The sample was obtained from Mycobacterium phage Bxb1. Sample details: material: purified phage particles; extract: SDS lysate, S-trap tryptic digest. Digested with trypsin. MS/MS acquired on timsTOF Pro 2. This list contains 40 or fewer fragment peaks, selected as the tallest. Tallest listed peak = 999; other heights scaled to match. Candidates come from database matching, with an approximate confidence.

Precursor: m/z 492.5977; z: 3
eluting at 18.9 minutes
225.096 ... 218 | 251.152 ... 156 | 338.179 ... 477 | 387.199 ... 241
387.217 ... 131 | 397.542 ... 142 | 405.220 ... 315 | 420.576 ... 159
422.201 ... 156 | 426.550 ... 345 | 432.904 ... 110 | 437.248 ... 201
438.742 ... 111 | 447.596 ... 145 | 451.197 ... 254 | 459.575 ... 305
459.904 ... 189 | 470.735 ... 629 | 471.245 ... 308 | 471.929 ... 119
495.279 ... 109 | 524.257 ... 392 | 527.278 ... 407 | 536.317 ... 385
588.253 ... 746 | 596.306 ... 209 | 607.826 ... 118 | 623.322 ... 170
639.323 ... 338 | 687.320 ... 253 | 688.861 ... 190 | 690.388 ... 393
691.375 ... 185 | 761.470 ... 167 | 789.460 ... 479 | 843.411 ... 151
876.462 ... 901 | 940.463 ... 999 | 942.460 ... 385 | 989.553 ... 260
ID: VVSHLPGVVHEM(+15.99)R, probability 99%
Mods: oxidation on M12
Calculated mass: 1474.7715 Da
Mass error: -0.1 ppm
Explained intensity: 79%
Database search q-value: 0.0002
Source protein: Head-to-tail connector protein (17, Q9B0A4)
Protein positions: 13-25
Species: Mycobacterium phage
Annotation:
mz,ion
451.20,y3 +EM(+15.99)R
588.25,y4 +H
687.32,y5 +V
843.41,y7 +GV
940.46,y8 +P
470.74,y8++
527.28,y9++ +L
397.54,y10+++ +H
639.32,y11++ +S
426.55,y11+++
688.86,y12++ +V
459.58,y12+++
536.32,b5
690.39,b7 +PG
789.46,b8 +V
387.20,y3-CH4SO
524.26,y4-CH4SO
623.32,y5-CH4SO
876.46,y8-CH4SO
989.55,y9-CH4SO
495.28,y9-CH4SO++
405.22,b4-H2O
225.10,int(SH)
251.15,int(HL)
338.18,int(SHL)
437.25,int(VSHL)